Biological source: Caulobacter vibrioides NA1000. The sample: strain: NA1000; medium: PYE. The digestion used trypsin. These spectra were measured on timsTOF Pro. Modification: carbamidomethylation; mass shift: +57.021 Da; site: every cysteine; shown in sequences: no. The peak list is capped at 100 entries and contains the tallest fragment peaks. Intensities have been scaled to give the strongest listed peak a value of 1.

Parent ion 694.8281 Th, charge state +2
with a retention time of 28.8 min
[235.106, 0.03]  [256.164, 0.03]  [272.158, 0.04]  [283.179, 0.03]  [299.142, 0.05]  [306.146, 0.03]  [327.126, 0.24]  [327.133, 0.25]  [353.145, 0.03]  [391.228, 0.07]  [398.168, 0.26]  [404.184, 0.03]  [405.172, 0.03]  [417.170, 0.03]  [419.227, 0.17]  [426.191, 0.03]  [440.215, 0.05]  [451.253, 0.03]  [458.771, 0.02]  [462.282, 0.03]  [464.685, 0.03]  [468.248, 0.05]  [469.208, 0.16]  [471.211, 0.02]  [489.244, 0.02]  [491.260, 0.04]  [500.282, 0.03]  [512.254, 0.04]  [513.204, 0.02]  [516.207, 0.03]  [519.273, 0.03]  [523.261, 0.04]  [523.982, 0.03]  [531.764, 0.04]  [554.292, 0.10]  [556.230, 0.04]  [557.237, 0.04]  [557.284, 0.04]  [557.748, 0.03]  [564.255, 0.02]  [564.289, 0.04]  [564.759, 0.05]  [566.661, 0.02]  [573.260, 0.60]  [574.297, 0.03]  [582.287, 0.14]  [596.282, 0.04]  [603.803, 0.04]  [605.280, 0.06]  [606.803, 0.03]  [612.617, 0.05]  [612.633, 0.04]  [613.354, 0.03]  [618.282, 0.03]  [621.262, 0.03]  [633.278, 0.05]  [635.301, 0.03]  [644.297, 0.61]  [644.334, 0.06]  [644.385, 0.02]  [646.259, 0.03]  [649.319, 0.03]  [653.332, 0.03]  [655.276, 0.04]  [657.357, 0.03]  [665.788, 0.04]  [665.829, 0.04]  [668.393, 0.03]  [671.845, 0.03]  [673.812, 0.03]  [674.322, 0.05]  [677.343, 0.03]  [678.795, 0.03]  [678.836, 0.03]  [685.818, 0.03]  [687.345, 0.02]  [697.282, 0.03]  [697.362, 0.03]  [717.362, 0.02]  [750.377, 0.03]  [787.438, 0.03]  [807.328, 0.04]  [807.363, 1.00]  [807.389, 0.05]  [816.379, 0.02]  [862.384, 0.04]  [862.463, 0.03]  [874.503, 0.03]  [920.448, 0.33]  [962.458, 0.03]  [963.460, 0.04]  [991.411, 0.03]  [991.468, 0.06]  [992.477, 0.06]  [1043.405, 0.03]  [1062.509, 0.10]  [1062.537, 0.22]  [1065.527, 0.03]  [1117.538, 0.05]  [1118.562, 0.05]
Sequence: YYAALYAPADRD
Match probability: 99%
Chemical formula: C64H89N15O20
Precursor error: +0.6 ppm
Backbone bonds with an ion: 7 of 11
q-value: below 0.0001
Protein match: GntR-family transcriptional regulator (CCNA_01854, A0A0H3C8C4)
Residues: 131-142
Protein's organism: Caulobacter vibrioides
Measured neutral mass: 1387.642 Da
Termini: one end was not made by the enzyme
Order taken from the database: P8-A9, D10-D12
Fragment matches:
  807.363 y7
  644.297 y6
  573.260 y5
  920.448 y8
  398.168 b3
  327.133 b2
  419.227 internal YAAL
  469.208 b4
  582.287 b5
  1062.509 y10
  554.292 a5
  992.477 y9 iso1
  991.468 y9
  299.142 a2
  564.289 b5-H2O
  531.764 y10^2
  556.230 y5-NH3
  306.146 internal YAA
  405.172 y3
  404.184 y7^2
  235.106 internal YA
  685.818 precursor-H2O^2
  256.164 internal AAL
  816.379 b7